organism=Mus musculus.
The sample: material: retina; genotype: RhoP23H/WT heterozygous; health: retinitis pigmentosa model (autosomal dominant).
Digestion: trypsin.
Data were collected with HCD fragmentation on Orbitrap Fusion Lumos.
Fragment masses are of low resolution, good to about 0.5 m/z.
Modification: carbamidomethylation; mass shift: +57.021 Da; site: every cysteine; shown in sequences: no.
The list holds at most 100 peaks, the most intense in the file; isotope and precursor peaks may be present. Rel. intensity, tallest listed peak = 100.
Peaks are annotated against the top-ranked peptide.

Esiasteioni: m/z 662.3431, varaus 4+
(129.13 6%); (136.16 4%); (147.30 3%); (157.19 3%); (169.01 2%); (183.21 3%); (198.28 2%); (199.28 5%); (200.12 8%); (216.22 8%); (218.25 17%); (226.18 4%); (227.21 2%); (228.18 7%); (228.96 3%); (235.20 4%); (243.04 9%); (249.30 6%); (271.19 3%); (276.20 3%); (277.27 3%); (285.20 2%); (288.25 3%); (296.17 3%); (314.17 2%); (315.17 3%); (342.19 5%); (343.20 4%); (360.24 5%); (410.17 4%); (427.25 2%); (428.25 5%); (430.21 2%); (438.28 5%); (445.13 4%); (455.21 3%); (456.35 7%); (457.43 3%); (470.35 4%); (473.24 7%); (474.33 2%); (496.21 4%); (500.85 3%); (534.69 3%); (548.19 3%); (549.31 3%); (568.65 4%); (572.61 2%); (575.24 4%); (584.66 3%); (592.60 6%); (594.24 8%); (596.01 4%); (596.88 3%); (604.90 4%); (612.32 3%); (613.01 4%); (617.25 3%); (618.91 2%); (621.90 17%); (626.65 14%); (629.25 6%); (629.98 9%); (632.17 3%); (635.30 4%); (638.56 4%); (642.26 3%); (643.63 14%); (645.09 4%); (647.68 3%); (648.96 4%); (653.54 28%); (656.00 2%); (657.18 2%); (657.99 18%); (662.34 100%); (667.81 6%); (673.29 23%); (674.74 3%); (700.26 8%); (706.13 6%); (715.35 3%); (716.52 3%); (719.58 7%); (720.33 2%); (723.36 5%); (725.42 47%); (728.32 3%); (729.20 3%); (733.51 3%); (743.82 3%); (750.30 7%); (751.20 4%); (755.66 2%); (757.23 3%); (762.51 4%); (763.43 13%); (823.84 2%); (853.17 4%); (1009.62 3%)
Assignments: y2+ = 218.25, y4+ = 430.21, y7+ = 728.32, y12++ = 643.63, y14++ = 750.30, y17+++ = 592.60, y18+++ = 635.30, y19+++ = 673.29, b4+ = 360.24, b5+ = 473.24, b7+ = 629.25, y1-H2O+ = 129.13, y2-H2O+ = 200.12, b3-H2O+ = 228.18, b4-H2O+ = 342.19, b5-H2O+ = 455.21, b7-NH3+ = 612.32, y13++ or y20-H2O+++ = 700.26, y21+++ or b8-H2O+ = 725.42, imm. Y = 136.16, b5+ isotope = 474.33
Likeliest peptide: GSTNLGVNQAGFTLHSAVYAARPDAK picked at isotope +1
Match confidence: 0.65
Alternatives: GSTNLGVN[Deamidated]QAGFTLHSAVYAARPDAK - 0.10; GSTNLGVNQ[Deamidated]AGFTLHSAVYAARPDAK - 0.05; GSTNLGVNQAGFTLHSAVYAAR[Deamidated]PDAK - 0.05
Protein match: Alpha-adducin (Add1, Q9QYC0)
Observed mass: 2645.343 Da (M+1 peak)